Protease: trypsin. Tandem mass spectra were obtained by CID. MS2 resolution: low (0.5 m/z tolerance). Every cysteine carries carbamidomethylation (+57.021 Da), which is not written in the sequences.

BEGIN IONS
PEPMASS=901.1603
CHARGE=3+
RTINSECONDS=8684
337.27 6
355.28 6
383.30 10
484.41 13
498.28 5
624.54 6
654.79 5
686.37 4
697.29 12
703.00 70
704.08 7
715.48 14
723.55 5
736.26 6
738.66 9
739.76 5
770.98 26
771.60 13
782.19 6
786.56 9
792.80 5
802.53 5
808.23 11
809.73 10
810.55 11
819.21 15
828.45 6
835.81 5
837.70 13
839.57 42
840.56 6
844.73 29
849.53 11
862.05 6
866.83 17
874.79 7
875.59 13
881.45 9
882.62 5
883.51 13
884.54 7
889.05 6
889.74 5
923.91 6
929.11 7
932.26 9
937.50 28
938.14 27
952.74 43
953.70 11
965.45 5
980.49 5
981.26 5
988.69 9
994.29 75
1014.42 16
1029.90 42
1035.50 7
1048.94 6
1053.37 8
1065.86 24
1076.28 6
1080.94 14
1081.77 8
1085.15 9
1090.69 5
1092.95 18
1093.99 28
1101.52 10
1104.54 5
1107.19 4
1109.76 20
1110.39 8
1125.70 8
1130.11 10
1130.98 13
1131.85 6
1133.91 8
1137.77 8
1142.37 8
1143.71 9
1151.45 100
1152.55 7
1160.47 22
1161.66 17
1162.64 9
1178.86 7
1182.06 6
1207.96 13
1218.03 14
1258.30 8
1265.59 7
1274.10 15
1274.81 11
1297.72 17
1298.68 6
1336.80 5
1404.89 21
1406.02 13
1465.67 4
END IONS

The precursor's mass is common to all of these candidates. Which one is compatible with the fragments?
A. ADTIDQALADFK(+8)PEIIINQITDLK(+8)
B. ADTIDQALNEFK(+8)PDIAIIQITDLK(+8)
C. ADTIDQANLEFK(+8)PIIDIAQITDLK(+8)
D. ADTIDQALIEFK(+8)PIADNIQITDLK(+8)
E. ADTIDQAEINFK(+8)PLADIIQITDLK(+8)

Best fit: A
Looking at matched b and y ions, we get 32 for A, 20 for B, 19 for C, 22 for D and 20 for E.

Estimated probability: 99%
Ions assigned: 383.30 y3 | 484.41 y4 | 498.28 b5-H2O | 703.00 y12^2 | 715.48 b7 | 770.98 y13^2 | 819.21 b15^2 | 828.45 b8 | 839.57 y7 | 840.56 y7 M+1 | 844.73 y14^2 | 875.59 b16^2 | 881.45 b9-H2O | 882.62 b9-H2O M+1 | 932.26 b17^2 | 937.50 y16^2 | 952.74 y8 | 953.70 y8 M+1 | 994.29 y17^2 | 1029.90 y18^2 | 1053.37 b19^2 | 1065.86 y9 | 1093.99 y19^2 | 1109.76 b20^2 | 1142.37 y20-H2O^2 | 1143.71 b11-H2O | 1151.45 y20^2 | 1160.47 b21^2 | 1178.86 y10 | 1207.96 y21^2 | 1218.03 b22^2 | 1258.30 y22^2 | 1297.72 b12 | 1298.68 b12 M+1 | 1404.89 y12 | 1406.02 y12 M+1